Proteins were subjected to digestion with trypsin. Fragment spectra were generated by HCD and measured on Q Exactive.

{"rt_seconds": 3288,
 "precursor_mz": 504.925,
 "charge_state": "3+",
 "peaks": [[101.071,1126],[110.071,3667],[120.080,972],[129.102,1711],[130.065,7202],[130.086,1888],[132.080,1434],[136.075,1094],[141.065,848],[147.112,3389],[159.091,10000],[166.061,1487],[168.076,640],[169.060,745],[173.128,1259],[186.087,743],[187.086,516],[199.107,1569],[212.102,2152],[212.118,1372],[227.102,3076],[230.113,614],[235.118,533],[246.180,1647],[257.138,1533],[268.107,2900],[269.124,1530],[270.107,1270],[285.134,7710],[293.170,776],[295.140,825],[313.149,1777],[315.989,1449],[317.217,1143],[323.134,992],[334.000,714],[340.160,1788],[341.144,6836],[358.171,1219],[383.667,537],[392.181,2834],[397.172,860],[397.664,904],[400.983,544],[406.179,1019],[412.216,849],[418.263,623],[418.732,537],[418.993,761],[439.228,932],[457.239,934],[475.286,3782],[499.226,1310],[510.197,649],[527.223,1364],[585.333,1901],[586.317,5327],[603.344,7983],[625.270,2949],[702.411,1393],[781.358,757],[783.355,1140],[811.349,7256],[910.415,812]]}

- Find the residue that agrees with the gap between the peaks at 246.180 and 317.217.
  The spacing comes out at 71.037. That corresponds to alanine (A), residue mass 71.037.

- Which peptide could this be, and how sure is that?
  FHPENWVQGTAVK, 0.99

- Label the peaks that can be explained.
  101.07  Imm-Q
110.07  Imm-H
120.08  Imm-F
129.10  y1-H2O
130.09  y1-NH3
147.11  y1
159.09  Imm-W
186.09  internal-QG
199.11  internal-PE-CO
212.10  internal-GTA-H2O
227.10  internal-PE
230.11  internal-GTA
235.12  internal-HP
246.18  y2
257.14  a2
285.13  b2
293.17  y6-H2O++
317.22  y3
323.13  internal-PEN-H2O
341.14  internal-PEN
358.17  internal-QGTA
397.17  b6-H2O++
397.66  b6-NH3++
406.18  b6++
418.26  y4
475.29  y5
527.22  internal-PENW
585.33  y6-H2O
586.32  y6-NH3
603.34  y6
625.27  b5
702.41  y7
783.36  a6
811.35  b6
910.42  b7

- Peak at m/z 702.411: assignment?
  The peak at m/z 702.411 comes from y7, that is, the last 7 residues (VQGTAVK), charge 1+.

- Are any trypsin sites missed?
  None were missed.

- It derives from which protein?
  Cuticular glutathione peroxidase (P67877), residues 201 to 213; the same sequence is also encoded elsewhere (other genes: 1).